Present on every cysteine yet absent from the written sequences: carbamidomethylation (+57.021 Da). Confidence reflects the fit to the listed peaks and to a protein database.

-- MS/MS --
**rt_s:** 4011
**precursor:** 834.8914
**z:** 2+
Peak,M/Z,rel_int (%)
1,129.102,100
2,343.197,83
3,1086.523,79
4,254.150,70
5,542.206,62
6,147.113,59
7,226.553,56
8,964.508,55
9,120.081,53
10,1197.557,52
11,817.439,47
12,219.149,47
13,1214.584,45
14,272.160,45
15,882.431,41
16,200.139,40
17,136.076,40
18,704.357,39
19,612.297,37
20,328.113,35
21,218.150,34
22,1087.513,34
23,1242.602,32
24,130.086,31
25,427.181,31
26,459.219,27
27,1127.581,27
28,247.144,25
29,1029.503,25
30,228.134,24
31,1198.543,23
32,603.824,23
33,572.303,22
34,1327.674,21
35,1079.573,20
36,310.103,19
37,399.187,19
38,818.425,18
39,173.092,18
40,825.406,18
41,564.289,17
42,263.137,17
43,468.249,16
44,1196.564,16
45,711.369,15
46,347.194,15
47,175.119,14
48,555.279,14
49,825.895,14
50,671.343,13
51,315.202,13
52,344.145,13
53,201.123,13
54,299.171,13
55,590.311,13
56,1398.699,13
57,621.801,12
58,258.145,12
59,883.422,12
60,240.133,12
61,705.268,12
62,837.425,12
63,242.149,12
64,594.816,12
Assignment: [Gln->pyro-Glu]-QSEVDYFINKDAEK
Confidence in the match: near certain, 98%
Modified residues: cyclisation to pyroglutamate on the N-terminus | Elemental formula: C74H109N17O27 | Precursor mass error: +0.2 ppm | Share of listed intensity explained: 42% | Bonds covered: 9 of 13 | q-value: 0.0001 | From protein: Adenine specific DNA methylase Mod (Ferpe_0568, H9UB09) | Residues: 230-243 | Residues the ladder does not order: Q1-E3, K10-D11, A12-E13
Explained peaks:
ion	m/z
y1	147.113
y3	347.194
y5	590.311
y6	704.357
y7	817.439
y8	964.508
y9	1127.581
y9^2+	564.289
y10	1242.602
y10^2+	621.801
y11^2+	671.343
b3	328.113
b4	427.181
b5	542.206
b6	705.268
y1-18	129.102
y1-17	130.086
y2-18	258.145
y5-18	572.303
y9-18^2+	555.279
b3-18	310.103
a4	399.187
precursor-18^2+	825.895
internal EVD	344.145
F immonium	120.081
Y immonium	136.076

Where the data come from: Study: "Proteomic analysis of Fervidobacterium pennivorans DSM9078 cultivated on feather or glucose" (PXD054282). Sampled organism(s): Fervidobacterium pennivorans DSM 9078. Recorded for this sample: strain: DSM 9078; genome: CP003260. enzyme=trypsin. Analysis was carried out on Orbitrap Exploris 480.